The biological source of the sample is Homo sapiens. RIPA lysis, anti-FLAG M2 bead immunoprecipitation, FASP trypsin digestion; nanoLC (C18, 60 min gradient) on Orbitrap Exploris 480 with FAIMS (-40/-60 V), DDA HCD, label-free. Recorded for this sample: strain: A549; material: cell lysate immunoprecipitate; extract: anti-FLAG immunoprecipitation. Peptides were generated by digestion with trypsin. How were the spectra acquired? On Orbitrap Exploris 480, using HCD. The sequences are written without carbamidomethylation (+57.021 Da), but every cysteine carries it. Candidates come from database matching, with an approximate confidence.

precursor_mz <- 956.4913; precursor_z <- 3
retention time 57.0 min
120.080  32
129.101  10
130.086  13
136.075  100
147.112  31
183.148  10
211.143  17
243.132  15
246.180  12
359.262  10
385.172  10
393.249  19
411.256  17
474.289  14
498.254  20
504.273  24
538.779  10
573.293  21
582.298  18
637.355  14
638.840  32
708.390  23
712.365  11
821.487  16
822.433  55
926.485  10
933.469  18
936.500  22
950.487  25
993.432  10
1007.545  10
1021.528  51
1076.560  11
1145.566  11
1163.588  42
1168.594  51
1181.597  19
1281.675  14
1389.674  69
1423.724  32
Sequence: IPDATPLLDASSLEYLFAQGQYDLVK (98%)
Elemental formula: C132H203N29O42 | Calculated monoisotopic mass: 2866.4640 Da | Mass error: -4.2 ppm | Share of listed intensity explained: 72% | Cleavages seen: 17 of 25 | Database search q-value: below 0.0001 | Taxon: Homo sapiens | Residues whose order the peaks leave open: I1-P2, D3-T5, P6-L7, L8-D9, L13-E14, G20-Q21
Fragment assignments: 147.112 y1, 246.180 y2, 359.262 y3, 474.289 y4, 637.355 y5, 822.433 y7, 950.487 y8, 1021.528 y9, 1168.594 y10, 1281.675 y11, 211.143 b2, 498.254 b5, 708.390 b7, 936.500 b9, 1007.545 b10, 1181.597 b12, 1423.724 b14, 129.101 y1-H2O, 130.086 y1-NH3, 933.469 y8-NH3, 1076.560 b11-H2O, 1163.588 b12-H2O, 183.148 a2, 243.132 int LE, 385.172 int PDAT, 120.080 imm F, 136.075 imm Y